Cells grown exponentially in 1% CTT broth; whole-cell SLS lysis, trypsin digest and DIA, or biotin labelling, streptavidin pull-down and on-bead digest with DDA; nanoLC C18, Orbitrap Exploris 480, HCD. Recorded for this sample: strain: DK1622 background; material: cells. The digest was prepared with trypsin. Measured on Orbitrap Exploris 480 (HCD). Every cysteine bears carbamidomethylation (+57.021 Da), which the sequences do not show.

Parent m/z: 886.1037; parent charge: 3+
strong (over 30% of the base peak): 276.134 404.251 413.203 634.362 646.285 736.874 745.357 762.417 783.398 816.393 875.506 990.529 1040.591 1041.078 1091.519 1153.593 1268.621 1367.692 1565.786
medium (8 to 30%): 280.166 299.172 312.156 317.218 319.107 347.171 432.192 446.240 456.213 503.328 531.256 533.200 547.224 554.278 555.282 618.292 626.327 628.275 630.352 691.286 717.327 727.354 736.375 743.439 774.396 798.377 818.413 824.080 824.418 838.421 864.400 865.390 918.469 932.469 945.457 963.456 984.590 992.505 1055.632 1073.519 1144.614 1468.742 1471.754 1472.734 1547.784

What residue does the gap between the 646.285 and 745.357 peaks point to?
That is a gap of 99.072, so it matches valine (V) (residue mass 99.068).

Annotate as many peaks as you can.
m/z 276.134: FQ internal
m/z 317.218: y3
m/z 319.107: TGC internal
m/z 347.171: AFQ internal
m/z 404.251: y4
m/z 413.203: PTVD internal
m/z 432.192: TGCI internal
m/z 446.240: VAFQ internal
m/z 533.200: b5
m/z 618.292: a6
m/z 628.275: b6-H2O
m/z 634.362: y6
m/z 646.285: b6
m/z 727.354: b7-H2O
m/z 745.357: b7
m/z 762.417: y7
m/z 774.396: y14-H2O²⁺
m/z 783.398: y14²⁺
m/z 798.377: b8-H2O
m/z 816.393: b8
m/z 838.421: y15-H2O²⁺
m/z 875.506: y8
m/z 945.457: b9-H2O
m/z 963.456: b9
m/z 990.529: y9
m/z 1073.519: b10-H2O
m/z 1091.519: b10
m/z 1153.593: y10
m/z 1268.621: y11
m/z 1367.692: y12
m/z 1468.742: y13
m/z 1547.784: y14-H2O
m/z 1565.786: y14

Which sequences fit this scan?
VDTGCIVAFQPTVDYDIQMVSGIK
Estimated confidence: 0.99

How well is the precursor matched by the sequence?
Calculated m/z 886.1048 implies an error of -1.2 ppm.

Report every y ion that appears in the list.
y3, y4, y6, y7, y8, y9, y10, y11, y12, y13 and y14.

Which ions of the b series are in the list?
b5, b6, b7, b8, b9 and b10.